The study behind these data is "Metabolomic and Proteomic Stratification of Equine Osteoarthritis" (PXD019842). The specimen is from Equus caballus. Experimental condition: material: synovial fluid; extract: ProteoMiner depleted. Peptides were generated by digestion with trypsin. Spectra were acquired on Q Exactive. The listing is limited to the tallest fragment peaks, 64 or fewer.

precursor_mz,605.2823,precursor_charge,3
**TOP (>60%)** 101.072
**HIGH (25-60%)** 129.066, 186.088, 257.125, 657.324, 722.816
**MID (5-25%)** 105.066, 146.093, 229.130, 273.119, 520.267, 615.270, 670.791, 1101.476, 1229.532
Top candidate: AGQLSQGAAEEDHGC[Carbamidomethyl]RK
Conf.: strong, 90%
Next best: none
Modified residues: carbamidomethylation on C15; Precursor mass error: +4.3 ppm; Cleavages seen: 7 of 16; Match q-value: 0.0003; From protein: C-type mannose receptor 2 (MRC2, F6SEM5); Position in protein: 476-492
Fragment assignments: y4 520.27, y5 657.32, y9 1101.48, y11 1229.53, y11++ 615.27, y13++ 722.82, b2 129.07, b3 257.13, y12-NH3++ 670.79, a2 101.07, a3 229.13, internal-GQ 186.09, internal-SQG 273.12